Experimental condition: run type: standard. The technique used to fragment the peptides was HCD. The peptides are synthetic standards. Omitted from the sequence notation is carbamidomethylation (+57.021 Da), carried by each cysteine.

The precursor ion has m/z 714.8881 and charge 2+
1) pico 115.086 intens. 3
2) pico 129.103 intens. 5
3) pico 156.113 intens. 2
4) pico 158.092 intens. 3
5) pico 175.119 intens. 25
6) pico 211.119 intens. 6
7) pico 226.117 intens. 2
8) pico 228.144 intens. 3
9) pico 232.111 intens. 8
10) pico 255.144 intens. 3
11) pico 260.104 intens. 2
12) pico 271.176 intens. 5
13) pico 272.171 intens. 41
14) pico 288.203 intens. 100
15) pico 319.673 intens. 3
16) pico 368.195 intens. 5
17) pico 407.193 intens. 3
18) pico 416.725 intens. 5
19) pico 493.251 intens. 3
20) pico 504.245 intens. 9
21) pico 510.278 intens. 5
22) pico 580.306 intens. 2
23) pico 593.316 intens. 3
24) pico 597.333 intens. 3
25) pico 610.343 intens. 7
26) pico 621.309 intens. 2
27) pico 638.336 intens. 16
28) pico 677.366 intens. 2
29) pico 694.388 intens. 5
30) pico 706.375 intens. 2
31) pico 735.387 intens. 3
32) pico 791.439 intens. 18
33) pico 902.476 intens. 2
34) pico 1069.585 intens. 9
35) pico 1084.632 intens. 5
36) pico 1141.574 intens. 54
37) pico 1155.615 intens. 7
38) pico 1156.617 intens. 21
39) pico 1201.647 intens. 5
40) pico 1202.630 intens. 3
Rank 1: ARGPQQPPPPDLR
Probability correct: 99%
Competing matches: none
Modified residues: none
Monoisotopic mass: 1427.7633 Da
Matched intensity: 72%
Bond coverage: 7 of 12
Observed mass: 1427.762 Da
Ion assignments:
y1: 175.119
y2: 288.203
y5: 597.333
y6: 694.388
y7: 791.439
b2: 228.144
b5: 510.278
b6: 638.336
b6 2+: 319.673
b7: 735.387
b7 2+: 368.195
b8 2+: 416.725
b11: 1141.574
y1-NH3: 158.092
y2-NH3: 271.176
y5-NH3: 580.306
y6-NH3: 677.366
y8-NH3: 902.476
b2-NH3: 211.119
b5-NH3: 493.251
b6-NH3: 621.309
a6: 610.343
precursor-NH3 2+: 706.375
PQ internal: 226.117
PPPD internal: 407.193
PPPPD internal: 504.245